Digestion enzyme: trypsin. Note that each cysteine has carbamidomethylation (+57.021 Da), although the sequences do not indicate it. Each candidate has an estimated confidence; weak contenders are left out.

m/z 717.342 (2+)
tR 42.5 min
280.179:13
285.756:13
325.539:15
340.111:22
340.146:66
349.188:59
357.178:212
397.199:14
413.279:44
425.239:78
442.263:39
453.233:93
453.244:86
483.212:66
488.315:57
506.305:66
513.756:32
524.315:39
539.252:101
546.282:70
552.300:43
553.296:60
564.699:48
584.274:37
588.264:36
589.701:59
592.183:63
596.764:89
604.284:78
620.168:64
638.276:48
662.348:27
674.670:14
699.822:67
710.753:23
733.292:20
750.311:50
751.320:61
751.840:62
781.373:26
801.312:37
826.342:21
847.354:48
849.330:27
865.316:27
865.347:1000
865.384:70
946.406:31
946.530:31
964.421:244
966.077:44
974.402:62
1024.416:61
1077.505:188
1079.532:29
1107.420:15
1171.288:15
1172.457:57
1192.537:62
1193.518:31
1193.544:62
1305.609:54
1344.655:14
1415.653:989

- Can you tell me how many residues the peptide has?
  Number of residues: 11.

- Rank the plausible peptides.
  {"QIDLVDNY[Phospho]FVK": "99%"}

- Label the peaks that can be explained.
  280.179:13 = ?
285.756:13 = ?
325.539:15 = ?
340.111:22 = ?
340.146:66 = b3-NH3
349.188:59 = ?
357.178:212 = b3
397.199:14 = ?
413.279:44 = ?
425.239:78 = ?
442.263:39 = ?
453.233:93 = b4-NH3
453.244:86 = ?
483.212:66 = ?
488.315:57 = ?
506.305:66 = ?
513.756:32 = ?
524.315:39 = ?
539.252:101 = y8++
546.282:70 = ?
552.300:43 = b5-NH3
553.296:60 = ?
564.699:48 = ?
584.274:37 = ?
588.264:36 = y9-NH3++
589.701:59 = ?
592.183:63 = ?
596.764:89 = y9++
604.284:78 = ?
620.168:64 = ?
638.276:48 = ?
662.348:27 = ?
674.670:14 = ?
699.822:67 = ?
710.753:23 = ?
733.292:20 = y5-NH3
750.311:50 = y5
751.320:61 = ?
751.840:62 = ?
781.373:26 = b7-NH3
801.312:37 = ?
826.342:21 = ?
847.354:48 = y6-H2O
849.330:27 = ?
865.316:27 = ?
865.347:1000 = y6
865.384:70 = ?
946.406:31 = y7-H2O
946.530:31 = ?
964.421:244 = y7
966.077:44 = ?
974.402:62 = ?
1024.416:61 = b8-NH3
1077.505:188 = y8
1079.532:29 = ?
1107.420:15 = ?
1171.288:15 = ?
1172.457:57 = ?
1192.537:62 = y9
1193.518:31 = ?
1193.544:62 = y9 isotope
1305.609:54 = y10
1344.655:14 = ?
1415.653:989 = ?

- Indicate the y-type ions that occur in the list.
  y5, y6, y7, y8, y9 and y10.

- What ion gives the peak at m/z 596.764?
  Assignment for m/z 596.764: y9++, i.e. the last 9 residues (DLVDNYFVK), charge 2+.

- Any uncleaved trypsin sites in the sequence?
  No.

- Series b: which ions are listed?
  b3.